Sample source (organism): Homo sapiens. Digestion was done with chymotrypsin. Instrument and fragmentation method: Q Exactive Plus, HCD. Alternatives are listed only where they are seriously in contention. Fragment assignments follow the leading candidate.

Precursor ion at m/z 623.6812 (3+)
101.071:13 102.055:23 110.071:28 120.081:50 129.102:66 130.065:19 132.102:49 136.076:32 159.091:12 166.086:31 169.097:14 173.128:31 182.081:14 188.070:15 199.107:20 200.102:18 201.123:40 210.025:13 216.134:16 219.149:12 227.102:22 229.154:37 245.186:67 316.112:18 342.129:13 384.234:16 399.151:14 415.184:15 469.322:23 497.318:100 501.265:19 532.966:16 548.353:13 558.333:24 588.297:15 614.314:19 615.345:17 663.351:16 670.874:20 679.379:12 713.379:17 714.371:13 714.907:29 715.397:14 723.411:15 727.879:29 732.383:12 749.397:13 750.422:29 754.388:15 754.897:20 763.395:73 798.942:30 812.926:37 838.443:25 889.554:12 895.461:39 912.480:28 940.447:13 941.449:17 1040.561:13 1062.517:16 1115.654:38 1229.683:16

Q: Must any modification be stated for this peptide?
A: No, nothing to report.

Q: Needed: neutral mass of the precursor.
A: 1868.022 Da, which is the difference m/z − 1.00728 multiplied by 3.

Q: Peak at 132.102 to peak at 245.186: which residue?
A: A gap of 113.084 fits leucine or isoleucine (L/I), residue mass 113.084.

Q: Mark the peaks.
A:
| m/z | ion |
|---|---|
| 132.102 | y1 |
| 245.186 | y2 |
| 216.134 | b2 |
| 501.265 | b5 |
| 588.297 | b6 |
| 912.480 | b9 |
| 1040.561 | b10 |
| 663.351 | b13 2+ |
| 727.879 | b14 2+ |
| 763.395 | b15 2+ |
| 812.926 | b16 2+ |
| 199.107 | b2-NH3 |
| 895.461 | b9-NH3 |
| 754.388 | b15-H2O 2+ |
| 316.112 | internal-DEA |
| 415.184 | internal-AVDE |
| 102.055 | imm(E) |
| 754.897 | b15-H2O 2+ M+1 |

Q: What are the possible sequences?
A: {"SKAVDSPNIKAVDEAVIL": 0.99}

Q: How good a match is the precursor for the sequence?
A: Calculation gives m/z 623.6824, hence an error of -2.0 ppm.